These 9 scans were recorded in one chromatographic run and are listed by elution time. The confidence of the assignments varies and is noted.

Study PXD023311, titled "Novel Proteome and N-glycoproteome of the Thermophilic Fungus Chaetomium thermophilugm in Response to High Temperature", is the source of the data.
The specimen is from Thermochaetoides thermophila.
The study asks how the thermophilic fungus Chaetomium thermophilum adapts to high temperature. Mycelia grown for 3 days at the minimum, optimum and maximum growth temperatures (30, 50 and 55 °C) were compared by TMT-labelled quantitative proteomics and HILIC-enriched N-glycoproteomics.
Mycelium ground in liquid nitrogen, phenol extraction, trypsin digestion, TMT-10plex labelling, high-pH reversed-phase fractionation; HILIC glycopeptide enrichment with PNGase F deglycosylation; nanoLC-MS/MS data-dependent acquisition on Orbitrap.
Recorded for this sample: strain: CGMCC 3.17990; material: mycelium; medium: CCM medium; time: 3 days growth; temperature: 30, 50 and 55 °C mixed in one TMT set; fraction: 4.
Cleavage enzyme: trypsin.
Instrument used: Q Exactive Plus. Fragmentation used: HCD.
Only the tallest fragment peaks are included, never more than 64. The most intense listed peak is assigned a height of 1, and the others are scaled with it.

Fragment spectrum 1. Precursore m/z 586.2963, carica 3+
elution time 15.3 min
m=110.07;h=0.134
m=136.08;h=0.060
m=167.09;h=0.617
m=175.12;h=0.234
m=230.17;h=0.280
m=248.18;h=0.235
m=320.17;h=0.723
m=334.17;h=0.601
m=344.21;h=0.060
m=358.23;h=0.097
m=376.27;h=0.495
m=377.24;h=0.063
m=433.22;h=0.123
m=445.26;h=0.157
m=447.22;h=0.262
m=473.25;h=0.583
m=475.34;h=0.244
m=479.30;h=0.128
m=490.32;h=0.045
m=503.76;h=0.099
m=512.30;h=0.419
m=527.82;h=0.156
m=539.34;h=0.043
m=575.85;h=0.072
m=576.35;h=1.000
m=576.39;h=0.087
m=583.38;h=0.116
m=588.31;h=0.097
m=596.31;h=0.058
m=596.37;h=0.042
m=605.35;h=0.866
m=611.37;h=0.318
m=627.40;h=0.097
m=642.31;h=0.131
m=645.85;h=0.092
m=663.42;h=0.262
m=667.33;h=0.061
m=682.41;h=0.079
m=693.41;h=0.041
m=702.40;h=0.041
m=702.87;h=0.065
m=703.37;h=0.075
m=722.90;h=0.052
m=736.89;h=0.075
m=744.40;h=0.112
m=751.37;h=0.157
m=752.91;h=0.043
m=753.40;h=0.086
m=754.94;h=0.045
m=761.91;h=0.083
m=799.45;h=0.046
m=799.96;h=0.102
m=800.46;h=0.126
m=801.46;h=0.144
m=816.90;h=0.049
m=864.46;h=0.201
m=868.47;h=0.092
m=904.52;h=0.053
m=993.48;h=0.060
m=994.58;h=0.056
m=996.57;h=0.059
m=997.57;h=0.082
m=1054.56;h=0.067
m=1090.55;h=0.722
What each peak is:
- y1+ +R, 175.12
- y5+, 588.31
- y6+ +Y, 751.37
- y7+ +L, 864.46
- y9+ +PE, 1090.55
- b1+ +[TMT6plex]-N, 344.21
- b2+ +E, 473.25
- b3+ +H[Carbamidomethyl], 667.33
- b3++, 334.17
- b5++ +PE, 447.22
- b6++ +L, 503.76
- b8++ +YN, 642.31
- a2+, 445.26
- immonium H, 110.07
- immonium Y, 136.08
- whole tag, 230.17
Candidates:
- [TMT6plex]-NEH[Carbamidomethyl]PELYNIADR [75%]

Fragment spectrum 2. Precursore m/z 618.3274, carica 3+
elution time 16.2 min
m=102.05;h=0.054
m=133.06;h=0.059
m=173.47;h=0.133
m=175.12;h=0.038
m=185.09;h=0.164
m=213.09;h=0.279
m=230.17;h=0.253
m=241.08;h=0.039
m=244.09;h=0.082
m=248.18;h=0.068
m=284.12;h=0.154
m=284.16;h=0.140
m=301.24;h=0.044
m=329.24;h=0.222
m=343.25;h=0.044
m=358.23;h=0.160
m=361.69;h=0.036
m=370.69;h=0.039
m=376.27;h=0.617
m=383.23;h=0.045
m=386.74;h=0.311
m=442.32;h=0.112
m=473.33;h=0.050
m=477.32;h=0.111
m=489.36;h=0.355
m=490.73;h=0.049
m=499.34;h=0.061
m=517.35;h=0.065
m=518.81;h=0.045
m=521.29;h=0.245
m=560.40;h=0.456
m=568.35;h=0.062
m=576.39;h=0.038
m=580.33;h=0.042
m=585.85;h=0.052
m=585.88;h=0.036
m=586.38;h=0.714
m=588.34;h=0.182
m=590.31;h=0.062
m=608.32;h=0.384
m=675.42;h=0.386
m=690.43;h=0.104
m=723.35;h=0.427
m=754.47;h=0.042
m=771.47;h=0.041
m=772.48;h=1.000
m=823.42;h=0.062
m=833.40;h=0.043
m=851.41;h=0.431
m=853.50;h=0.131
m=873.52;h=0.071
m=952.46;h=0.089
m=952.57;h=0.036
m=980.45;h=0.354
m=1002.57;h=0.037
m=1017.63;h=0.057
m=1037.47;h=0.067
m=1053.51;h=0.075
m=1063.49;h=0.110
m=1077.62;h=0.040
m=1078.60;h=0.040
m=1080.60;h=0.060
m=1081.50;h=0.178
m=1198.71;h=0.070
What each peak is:
- y1+ +K[TMT6plex], 376.27
- y2+ +L, 489.36
- y3+ +A, 560.40
- y4+ +D, 675.42
- y5+ +P, 772.48
- y5++, 386.74
- y6+ +T, 873.52
- y7+ +E, 1002.57
- b1+ +[TMT6plex]-Q, 358.23
- b2+ +Y, 521.29
- b3+ +S, 608.32
- b4+ +N[Deamidated], 723.35
- b5+ +Q, 851.41
- b6+ +E, 980.45
- b7+ +T, 1081.50
- y5-H2O+, 754.47
- b3-H2O+, 590.31
- b5-H2O+, 833.40
- b7-H2O+, 1063.49
- a3+, 580.33
- a5+, 823.42
- a6+, 952.46
- a7+, 1053.51
- internal PD-CO, 185.09
- internal PD, 213.09
- internal N[Deamidated]Q, 244.09
- internal PDA, 284.12
- immonium E, 102.05
- whole tag, 230.17
Candidates:
- [TMT6plex]-QYSN[Deamidated]QETPDALK[TMT6plex] [95%]
Formula: C75[13C]8H131N17[15N]2O28; From protein: Elongation factor 1-gamma-like protein (CTHT_0067860, G0SGX0); Organism: Chaetomium thermophilum; Residues whose order the peaks leave open: none

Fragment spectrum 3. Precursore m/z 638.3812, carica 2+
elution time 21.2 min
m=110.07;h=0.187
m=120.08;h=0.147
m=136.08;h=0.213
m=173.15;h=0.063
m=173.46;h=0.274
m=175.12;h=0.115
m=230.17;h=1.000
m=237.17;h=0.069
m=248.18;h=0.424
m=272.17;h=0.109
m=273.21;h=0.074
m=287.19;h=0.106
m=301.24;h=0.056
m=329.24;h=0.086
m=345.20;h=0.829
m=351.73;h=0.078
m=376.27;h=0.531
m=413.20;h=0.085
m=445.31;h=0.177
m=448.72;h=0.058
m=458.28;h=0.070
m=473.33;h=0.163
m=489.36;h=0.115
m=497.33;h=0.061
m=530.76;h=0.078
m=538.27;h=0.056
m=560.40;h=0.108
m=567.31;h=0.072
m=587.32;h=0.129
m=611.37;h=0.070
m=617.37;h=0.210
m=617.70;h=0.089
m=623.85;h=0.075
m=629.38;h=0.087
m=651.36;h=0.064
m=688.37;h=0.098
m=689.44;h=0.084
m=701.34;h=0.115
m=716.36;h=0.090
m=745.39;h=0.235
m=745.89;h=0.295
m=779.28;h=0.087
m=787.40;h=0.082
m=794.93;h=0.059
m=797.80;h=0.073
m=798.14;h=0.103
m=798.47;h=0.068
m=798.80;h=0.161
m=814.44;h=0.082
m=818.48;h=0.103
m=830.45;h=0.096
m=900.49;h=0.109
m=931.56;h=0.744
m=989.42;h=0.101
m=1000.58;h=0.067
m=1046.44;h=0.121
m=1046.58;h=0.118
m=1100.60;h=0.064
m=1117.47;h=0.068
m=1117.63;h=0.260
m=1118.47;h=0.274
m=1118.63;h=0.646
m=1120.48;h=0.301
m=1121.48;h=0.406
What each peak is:
- y1+ +K[TMT6plex], 376.27
- y2+ +I, 489.36
- y3+ +A, 560.40
- y4+ +E, 689.44
- y5+ +E, 818.48
- y6+ +L, 931.56
- b1+ +[TMT6plex]-N[Deamidated], 345.20
- b2+ +L, 458.28
- b3+ +E, 587.32
- b4+ +E, 716.36
- b5+ +A, 787.40
- b6+ +I, 900.49
- a4+, 688.37
- p-H2O++, 629.38
- whole tag, 230.17
Candidates:
- [TMT6plex]-N[Deamidated]LEEAIK[TMT6plex] [99%]
Formula: C51[13C]8H100N10[15N]2O18; From protein: peptidylprolyl isomerase (CTHT_0046150, G0S9J9); Organism: Chaetomium thermophilum; Residues whose order the peaks leave open: none

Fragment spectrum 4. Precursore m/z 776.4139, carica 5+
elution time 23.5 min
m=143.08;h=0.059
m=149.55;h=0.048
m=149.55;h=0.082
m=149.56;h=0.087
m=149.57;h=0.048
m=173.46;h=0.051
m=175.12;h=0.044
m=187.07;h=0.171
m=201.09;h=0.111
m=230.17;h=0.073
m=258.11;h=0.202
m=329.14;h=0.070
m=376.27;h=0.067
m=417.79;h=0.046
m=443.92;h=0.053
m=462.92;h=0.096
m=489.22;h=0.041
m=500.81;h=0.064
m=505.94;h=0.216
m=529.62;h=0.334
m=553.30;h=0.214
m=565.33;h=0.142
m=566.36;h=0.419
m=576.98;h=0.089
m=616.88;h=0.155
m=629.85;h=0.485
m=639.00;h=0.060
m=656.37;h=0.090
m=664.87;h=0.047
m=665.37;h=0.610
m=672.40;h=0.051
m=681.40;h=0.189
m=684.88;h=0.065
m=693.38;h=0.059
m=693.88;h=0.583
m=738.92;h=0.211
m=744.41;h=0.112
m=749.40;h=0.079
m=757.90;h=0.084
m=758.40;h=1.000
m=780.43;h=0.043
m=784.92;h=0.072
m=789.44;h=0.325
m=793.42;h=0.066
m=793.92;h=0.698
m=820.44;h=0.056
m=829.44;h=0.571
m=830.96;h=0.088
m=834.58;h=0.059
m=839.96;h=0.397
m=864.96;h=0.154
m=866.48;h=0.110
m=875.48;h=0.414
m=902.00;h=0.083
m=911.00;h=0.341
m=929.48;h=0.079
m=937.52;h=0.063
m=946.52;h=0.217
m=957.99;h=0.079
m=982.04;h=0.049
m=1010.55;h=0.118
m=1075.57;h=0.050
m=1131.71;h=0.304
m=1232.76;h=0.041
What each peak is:
- y1+ +K[TMT6plex], 376.27
- y3+ +TK[TMT6plex], 834.58
- y3++, 417.79
- y6+ +PAE, 1131.71
- y6++, 566.36
- y7+ +T, 1232.76
- y7++, 616.88
- y8++ +E, 681.40
- y9++ +D, 738.92
- y10++ +T, 789.44
- y11++ +T, 839.96
- y12++ +A, 875.48
- y13++ +A, 911.00
- y14++ +A, 946.52
- y15++ +A, 982.04
- y16++ +G, 1010.55
- b6++, 500.81
- b7++ +E, 565.33
- b8++ +E, 629.85
- b9++ +A, 665.37
- b10++ +G, 693.88
- b11++ +E, 758.40
- b12++ +A, 793.92
- b13++ +A, 829.44
- b14++ +A, 864.96
- b15++ +E, 929.48
- b16++ +G, 957.99
- y8-H2O++, 672.40
- y10-H2O++, 780.43
- y11-H2O++, 830.96
- y12-H2O++, 866.48
- y13-H2O++, 902.00
- y14-H2O++, 937.52
- b9-H2O++, 656.37
- b10-H2O++, 684.88
- b11-H2O++, 749.40
- b12-H2O++, 784.92
- b13-H2O++, 820.44
- internal AA, 143.08
- internal GE, 187.07
- internal AE, 201.09
- internal EAG, 258.11
- internal AGEA, 329.14
- whole tag, 230.17
Candidates:
- [TMT6plex]-K[TMT6plex]AEAAAEEAGEAAAEGAAAATTDETPAETK[TMT6plex]K[TMT6plex] as its M+1 isotope [99%]
Formula: C153[13C]16H278N38[15N]4O60; From protein: Uncharacterized protein (CTHT_0021640, G0S3L0); Organism: Chaetomium thermophilum; Residues whose order the peaks leave open: K1-A6, P26-E28, T29-K30

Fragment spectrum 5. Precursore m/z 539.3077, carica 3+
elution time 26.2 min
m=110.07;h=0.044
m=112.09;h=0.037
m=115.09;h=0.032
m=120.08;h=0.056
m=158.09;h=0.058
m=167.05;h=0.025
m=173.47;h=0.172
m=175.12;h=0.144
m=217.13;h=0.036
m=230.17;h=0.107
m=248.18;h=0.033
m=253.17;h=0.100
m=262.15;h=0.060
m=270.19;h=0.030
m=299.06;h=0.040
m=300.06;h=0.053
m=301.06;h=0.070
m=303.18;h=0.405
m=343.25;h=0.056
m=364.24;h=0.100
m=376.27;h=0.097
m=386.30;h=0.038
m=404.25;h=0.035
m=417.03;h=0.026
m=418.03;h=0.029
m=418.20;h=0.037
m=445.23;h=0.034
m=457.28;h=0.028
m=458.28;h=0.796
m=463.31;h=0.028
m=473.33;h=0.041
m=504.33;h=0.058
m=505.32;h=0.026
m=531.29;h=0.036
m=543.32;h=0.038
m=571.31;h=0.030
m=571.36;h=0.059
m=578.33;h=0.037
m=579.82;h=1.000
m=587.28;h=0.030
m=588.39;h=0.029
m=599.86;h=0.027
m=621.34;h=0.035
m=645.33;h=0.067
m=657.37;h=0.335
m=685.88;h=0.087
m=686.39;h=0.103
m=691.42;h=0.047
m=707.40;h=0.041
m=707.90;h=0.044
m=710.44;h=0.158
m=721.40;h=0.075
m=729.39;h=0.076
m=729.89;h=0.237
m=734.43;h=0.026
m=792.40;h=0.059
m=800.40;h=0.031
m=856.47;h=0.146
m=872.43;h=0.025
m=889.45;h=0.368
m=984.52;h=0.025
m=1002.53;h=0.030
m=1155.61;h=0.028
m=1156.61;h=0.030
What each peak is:
- y1+ +R, 175.12
- y3+ +GA, 303.18
- y4+ +D, 418.20
- y5+ +L, 531.29
- y6+ +N, 645.33
- y7+ +F, 792.40
- y8+ +P, 889.45
- y8++, 445.23
- y10++ +LR, 579.82
- b1+ +[TMT6plex]-L, 343.25
- b2+ +D, 458.28
- b3+ +L, 571.36
- b4++ +R, 364.24
- b7++ +PFN, 543.32
- b8++ +L, 599.86
- b9++ +D, 657.37
- b10++ +G, 685.88
- b11++ +A, 721.40
- y1-NH3+, 158.09
- y8-NH3+, 872.43
- y10-NH3++, 571.31
- b4-NH3+, 710.44
- b5-NH3++, 404.25
- internal LR, 270.19
- internal PFNLD, 587.28
- immonium R-NH3, 112.09
- immonium F, 120.08
- whole tag, 230.17
- b10++ iso1, 686.39
Candidates:
- [TMT6plex]-LDLRPFNLDGAR [99%]
Formula: C69[13C]4H119N20[15N]O20; From protein: Serine hydroxymethyltransferase (CTHT_0016310, G0S282); Organism: Chaetomium thermophilum; Peptide ends: one end was not made by the enzyme; Residues whose order the peaks leave open: none

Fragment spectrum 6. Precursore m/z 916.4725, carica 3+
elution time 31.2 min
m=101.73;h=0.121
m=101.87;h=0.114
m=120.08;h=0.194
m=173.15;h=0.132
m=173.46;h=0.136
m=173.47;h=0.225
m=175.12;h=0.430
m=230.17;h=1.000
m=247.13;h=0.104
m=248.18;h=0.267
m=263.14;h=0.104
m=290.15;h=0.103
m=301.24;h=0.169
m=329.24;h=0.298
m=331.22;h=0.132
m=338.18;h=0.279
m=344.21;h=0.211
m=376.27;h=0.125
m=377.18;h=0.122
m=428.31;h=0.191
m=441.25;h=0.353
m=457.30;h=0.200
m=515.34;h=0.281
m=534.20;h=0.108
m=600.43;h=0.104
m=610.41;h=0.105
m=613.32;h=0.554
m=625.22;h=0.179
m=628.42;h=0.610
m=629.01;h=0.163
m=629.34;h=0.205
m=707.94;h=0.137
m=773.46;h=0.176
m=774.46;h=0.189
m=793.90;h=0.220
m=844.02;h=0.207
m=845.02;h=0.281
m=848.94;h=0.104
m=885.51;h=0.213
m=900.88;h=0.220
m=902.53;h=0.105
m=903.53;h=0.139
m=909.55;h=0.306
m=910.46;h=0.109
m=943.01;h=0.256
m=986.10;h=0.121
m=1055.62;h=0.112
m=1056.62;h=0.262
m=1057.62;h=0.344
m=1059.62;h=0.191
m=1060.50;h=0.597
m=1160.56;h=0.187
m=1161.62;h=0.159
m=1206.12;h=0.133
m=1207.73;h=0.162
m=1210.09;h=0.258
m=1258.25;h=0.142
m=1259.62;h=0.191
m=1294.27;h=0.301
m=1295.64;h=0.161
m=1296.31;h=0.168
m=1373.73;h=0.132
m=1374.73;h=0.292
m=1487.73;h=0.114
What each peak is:
- y1+ +R, 175.12
- y2+ +Y, 338.18
- y4++ +K[TMT6plex]E[Carbamidomethyl], 441.25
- y7++ +TQD, 613.32
- y9+ +FD, 1487.73
- y10++ +V, 793.90
- y14++, 1060.50
- y16++ +SL, 1160.56
- y17++ +V, 1210.09
- b1+ +[TMT6plex]-V, 329.24
- b2+ +V, 428.31
- b3+ +S, 515.34
- b4+ +L, 628.42
- b6+ +PC[Carbamidomethyl], 885.51
- b8+ +FE, 1161.62
- b4-H2O+, 610.41
- a1+, 301.24
- a4+, 600.43
- internal PC[Carbamidomethyl]FE, 534.20
- immonium F, 120.08
- whole tag, 230.17
Candidates:
- [TMT6plex]-VVSLPC[Carbamidomethyl]FEVFDTQDK[TMT6plex]E[Carbamidomethyl]YR [75%]
- [TMT6plex]-VVSLPC[Carbamidomethyl]FEVFDTQD[Carbamidomethyl]K[TMT6plex]EYR [15%]
These differ only in where the modification sits.
From protein: Transketolase (CTHT_0066780, G0SGL7); Organism: Chaetomium thermophilum

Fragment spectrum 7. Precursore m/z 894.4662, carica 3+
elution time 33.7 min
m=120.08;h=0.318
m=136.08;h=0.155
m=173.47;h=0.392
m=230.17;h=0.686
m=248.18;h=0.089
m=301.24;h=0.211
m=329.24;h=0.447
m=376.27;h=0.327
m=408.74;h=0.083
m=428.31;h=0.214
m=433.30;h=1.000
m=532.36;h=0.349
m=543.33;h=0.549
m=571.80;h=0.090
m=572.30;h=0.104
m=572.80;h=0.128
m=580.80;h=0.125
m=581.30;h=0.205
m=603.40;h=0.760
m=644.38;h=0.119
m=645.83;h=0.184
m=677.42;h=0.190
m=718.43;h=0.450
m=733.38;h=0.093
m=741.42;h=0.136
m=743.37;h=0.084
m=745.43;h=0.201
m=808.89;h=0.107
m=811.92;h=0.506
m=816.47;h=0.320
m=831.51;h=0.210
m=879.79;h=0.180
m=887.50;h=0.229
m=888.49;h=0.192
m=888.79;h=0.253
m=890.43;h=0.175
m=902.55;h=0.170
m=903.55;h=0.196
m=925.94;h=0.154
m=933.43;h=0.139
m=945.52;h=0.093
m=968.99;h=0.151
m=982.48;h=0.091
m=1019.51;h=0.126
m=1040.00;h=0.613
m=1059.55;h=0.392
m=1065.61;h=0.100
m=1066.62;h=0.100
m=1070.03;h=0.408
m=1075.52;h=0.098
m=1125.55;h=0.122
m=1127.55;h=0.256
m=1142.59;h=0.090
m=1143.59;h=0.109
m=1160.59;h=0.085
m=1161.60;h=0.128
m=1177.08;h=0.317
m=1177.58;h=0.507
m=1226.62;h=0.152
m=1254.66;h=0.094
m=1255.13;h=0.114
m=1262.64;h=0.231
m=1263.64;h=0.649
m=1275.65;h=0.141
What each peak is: -
Candidates: no reliable match

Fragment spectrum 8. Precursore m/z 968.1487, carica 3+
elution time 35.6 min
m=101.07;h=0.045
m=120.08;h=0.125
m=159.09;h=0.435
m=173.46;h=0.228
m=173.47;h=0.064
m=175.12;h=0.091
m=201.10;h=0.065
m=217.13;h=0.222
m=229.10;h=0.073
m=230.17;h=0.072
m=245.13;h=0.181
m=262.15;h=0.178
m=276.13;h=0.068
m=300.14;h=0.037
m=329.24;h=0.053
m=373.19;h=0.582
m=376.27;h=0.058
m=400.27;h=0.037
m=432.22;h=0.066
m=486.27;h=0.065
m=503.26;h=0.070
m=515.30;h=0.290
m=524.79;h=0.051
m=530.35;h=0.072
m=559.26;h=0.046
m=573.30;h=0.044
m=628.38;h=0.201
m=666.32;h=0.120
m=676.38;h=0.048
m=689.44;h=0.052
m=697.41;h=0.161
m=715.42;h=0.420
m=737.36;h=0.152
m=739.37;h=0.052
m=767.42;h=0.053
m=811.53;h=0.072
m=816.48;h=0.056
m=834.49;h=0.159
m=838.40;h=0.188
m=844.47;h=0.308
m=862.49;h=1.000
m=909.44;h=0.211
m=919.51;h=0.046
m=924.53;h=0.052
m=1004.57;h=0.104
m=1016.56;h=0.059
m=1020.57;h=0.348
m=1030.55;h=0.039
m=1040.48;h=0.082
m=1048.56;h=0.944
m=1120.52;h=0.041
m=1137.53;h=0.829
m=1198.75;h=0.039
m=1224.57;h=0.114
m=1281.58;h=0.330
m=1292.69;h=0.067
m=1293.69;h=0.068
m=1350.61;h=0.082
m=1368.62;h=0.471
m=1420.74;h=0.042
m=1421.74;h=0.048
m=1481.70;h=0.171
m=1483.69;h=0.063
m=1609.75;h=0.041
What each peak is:
- y1+ +R, 175.12
- y4+ +GAE, 432.22
- y5+ +A, 503.26
- y6+ +Y, 666.32
- y7+ +A, 737.36
- y8+ +T, 838.40
- y9+ +A, 909.44
- y10+ +M, 1040.48
- y11+ +P, 1137.53
- y12+ +S, 1224.57
- y13+ +G, 1281.58
- y14+ +S, 1368.62
- y15+ +L, 1481.70
- y16+ +Q, 1609.75
- b1+ +[TMT6plex]-V, 329.24
- b2+ +A, 400.27
- b3+ +D, 515.30
- b4+ +I, 628.38
- b5+ +S, 715.42
- b6+ +F, 862.49
- b7+ +W, 1048.56
- b9+ +PF, 1292.69
- b10+ +Q, 1420.74
- y14-H2O+, 1350.61
- b5-H2O+, 697.41
- b6-H2O+, 844.47
- b7-H2O+, 1030.55
- a6+, 834.49
- a7+, 1020.57
- internal PM-CO, 201.10
- internal PF-CO, 217.13
- internal PM, 229.10
- internal PF, 245.13
- internal FQ, 276.13
- internal PMA, 300.14
- internal PFQ, 373.19
- internal PFQL, 486.27
- internal WPFQ, 559.26
- internal PFQLS, 573.30
- immonium Q, 101.07
- immonium F, 120.08
- immonium W, 159.09
- whole tag, 230.17
- b9+ iso1, 1293.69
- b10+ iso1, 1421.74
Candidates:
- [TMT6plex]-VADISFWPFQLSGSPMATAYAGAER as its M+1 isotope [99%]
Formula: C130[13C]4H198N31[15N]O38S; From protein: Uncharacterized protein (CTHT_0048040, G0SAW6); Organism: Chaetomium thermophilum; Residues whose order the peaks leave open: P8-F9, G22-E24

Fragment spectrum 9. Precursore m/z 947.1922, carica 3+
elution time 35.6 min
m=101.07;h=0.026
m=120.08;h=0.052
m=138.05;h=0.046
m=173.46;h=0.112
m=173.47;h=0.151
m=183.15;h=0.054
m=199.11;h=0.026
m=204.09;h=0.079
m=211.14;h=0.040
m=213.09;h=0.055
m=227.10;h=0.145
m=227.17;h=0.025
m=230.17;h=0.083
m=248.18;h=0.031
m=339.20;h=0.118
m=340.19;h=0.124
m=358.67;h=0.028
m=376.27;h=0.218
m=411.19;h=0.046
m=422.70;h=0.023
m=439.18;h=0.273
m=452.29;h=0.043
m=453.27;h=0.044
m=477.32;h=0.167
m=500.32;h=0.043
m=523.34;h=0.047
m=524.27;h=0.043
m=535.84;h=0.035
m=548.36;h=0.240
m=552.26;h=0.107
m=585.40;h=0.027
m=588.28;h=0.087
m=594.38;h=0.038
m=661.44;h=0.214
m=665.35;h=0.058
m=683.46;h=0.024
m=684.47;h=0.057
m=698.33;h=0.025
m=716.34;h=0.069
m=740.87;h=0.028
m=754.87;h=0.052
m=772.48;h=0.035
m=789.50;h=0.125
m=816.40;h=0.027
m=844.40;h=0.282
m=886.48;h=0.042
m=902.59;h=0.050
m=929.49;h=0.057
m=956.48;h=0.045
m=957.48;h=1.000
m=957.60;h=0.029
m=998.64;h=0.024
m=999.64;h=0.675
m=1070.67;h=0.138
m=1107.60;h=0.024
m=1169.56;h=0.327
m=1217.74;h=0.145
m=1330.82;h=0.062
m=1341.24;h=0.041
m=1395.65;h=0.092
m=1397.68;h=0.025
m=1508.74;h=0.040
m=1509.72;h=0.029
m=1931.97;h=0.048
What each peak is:
- y1+ +K[TMT6plex], 376.27
- y2+ +T, 477.32
- y3+ +A, 548.36
- y4+ +L, 661.44
- y5+ +Q, 789.50
- y6+ +L, 902.59
- y7+ +P, 999.64
- y7++, 500.32
- y8+ +A, 1070.67
- y8++, 535.84
- y9+ +F, 1217.74
- y10+ +L, 1330.82
- b3+ +[TMT6plex]-END, 588.28
- b4+ +Q, 716.34
- b5+ +Q, 844.40
- b6+ +L, 957.48
- b8+ +PD, 1169.56
- b10+ +PE, 1395.65
- b11+ +I, 1508.74
- y5-NH3+, 772.48
- b4-H2O+, 698.33
- a5+, 816.40
- a6+, 929.49
- internal LP-CO, 183.15
- internal PE-CO, 199.11
- internal LP, 211.14
- internal PD, 213.09
- internal PE, 227.10
- internal IL, 227.17
- internal QLP, 339.20
- internal PEI, 340.19
- internal PDPE, 439.18
- internal PLQL, 452.29
- internal PEIL, 453.27
- internal PDPEI, 552.26
- internal PDPEIL, 665.35
- immonium Q, 101.07
- immonium F, 120.08
- whole tag, 230.17
Candidates:
- [TMT6plex]-ENDQQLPDPEILFAPLQLATK[TMT6plex] as its M+1 isotope [99%]
Formula: C123[13C]8H210N28[15N]2O39; From protein: SEC7 domain-containing protein (CTHT_0032010, G0S4X5); Organism: Chaetomium thermophilum; Residues whose order the peaks leave open: E1-D3, P7-D8, P9-E10